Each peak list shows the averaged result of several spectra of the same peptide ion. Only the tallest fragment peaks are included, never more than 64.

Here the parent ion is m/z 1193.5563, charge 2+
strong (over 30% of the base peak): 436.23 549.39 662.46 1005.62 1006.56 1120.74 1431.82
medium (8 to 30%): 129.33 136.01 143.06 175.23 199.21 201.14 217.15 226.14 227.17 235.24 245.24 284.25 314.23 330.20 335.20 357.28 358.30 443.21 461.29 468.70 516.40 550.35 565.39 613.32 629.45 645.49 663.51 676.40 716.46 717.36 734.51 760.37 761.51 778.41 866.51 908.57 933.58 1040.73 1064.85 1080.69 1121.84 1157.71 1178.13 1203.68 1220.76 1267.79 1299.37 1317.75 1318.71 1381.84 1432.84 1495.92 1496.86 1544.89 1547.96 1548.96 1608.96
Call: GLEDTDFLNNM[+15.9949]DPFVILTC[+57.0215]R
P(correct): 99%
Alternatives: none found
Modifications: oxidation on M11 and carbamidomethylation on C19
Theoretical neutral mass: 2385.0981 Da
Bond coverage: 13 of 19
Residues the ladder does not order: G1-T5, D6-F7, D12-P13
Peak annotations: 143.06: a2, 175.23: y1, 335.20: y2, 436.23: y3, 516.40: b5, 549.39: y4, 550.35: y4 iso1, 613.32: b6-H2O, 645.49: y5-NH3, 662.46: y5, 663.51: y5 iso1, 760.37: b7-H2O, 761.51: y6, 778.41: b7, 908.57: y7, 1005.62: y8 or b9, 1120.74: y9, 1121.84: y9 iso1, 1267.79: y10, 1381.84: y11, 1495.92: y12, 1496.86: y12 iso1, 1608.96: y13

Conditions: Sample organism: Zea mays. Frag. method: HCD. Fragment masses are of low resolution, good to about 0.5 m/z.